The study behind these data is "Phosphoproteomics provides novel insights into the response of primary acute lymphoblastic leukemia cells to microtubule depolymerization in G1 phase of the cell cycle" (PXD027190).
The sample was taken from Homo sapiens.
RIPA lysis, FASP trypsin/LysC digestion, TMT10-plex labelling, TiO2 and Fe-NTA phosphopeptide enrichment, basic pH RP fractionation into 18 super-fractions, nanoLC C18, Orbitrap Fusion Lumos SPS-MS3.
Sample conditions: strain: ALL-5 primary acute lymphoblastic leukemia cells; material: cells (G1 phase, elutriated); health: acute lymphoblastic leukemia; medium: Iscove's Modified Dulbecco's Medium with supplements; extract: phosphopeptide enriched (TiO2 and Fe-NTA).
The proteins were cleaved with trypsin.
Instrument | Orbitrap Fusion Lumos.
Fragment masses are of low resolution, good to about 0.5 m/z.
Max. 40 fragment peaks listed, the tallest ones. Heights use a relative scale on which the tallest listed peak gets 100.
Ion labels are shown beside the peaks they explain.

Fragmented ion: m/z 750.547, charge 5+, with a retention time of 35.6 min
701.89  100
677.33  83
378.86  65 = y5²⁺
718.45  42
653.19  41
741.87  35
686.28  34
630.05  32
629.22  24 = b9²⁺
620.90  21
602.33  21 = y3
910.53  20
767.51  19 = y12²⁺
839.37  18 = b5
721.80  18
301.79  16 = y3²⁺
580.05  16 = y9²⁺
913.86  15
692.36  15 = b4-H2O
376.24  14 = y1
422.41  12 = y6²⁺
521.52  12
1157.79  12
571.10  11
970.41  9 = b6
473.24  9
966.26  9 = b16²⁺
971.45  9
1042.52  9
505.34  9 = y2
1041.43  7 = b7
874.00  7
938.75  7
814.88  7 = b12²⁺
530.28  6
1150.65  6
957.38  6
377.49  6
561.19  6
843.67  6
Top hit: [TMT6plex]-ALS[Phospho]EEMADTLEEGSASPTSPDYSLDSPGPEK[TMT6plex] [0.85]
Molecular formula: C150[13C]8H249N34[15N]2O64PS | Calculated monoisotopic mass: 3747.7004 Da | Source protein: SAM and SH3 domain-containing protein 3 (SASH3, O75995) | Protein's organism: Homo sapiens | Neutral mass: 3747.699 Da | Order not fixed by the main ion series: A1-E5, D8-T9, L10-E12, G13-S16, P17-S19, P20-Y22, S23-D25, P27-G28